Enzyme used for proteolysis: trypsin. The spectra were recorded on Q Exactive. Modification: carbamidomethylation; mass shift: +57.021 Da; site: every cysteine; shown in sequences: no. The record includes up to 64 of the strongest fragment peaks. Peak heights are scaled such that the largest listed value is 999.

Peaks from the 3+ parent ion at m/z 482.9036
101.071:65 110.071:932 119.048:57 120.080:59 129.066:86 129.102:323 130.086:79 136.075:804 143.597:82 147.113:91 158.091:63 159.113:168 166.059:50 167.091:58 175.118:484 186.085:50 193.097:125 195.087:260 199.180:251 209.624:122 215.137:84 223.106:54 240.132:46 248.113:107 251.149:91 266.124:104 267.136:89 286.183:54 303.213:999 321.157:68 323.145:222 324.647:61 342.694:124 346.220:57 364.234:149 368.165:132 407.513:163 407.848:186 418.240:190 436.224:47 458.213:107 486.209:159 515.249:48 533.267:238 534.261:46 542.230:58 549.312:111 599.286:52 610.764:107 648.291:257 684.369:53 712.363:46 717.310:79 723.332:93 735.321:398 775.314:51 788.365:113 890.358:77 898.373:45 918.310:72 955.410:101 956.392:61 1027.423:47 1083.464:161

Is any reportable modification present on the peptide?
No modifications to list.

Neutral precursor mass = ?
It comes to 1445.689 Da, via (m/z − 1.00728) × 3.

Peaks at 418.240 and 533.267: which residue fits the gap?
For a gap of 115.027, the match is aspartate (D), with residue mass 115.027.

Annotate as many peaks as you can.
{"y1": 175.12, "y2": 303.21, "y3": 418.24, "y3++": 209.62, "y4": 533.27, "y4++": 267.14, "y5": 648.29, "y5++": 324.65, "y6": 735.32, "y6++": 368.17, "y8": 955.41, "y10": 1083.46, "y10++": 542.23, "y11++": 610.76, "y11+++": 407.51, "b3": 364.23, "b6": 549.31, "y1-NH3": 158.09, "y2-NH3": 286.18, "y2-NH3++": 143.60, "y4-H2O": 515.25, "y6-H2O": 717.31, "b3-H2O": 346.22, "a2": 199.18, "internal GA-CO": 101.07, "internal GA": 129.07, "internal HG-CO": 167.09, "internal GAG": 186.09, "internal HG": 195.09, "internal IH": 251.15, "internal HGA": 266.12, "internal HGAG": 323.15, "Imm-H": 110.07, "Imm-Y": 136.08, "y11+++ 13C": 407.85}

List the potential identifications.
IIHGAGYSDDDKR
Confidence in the match: 0.99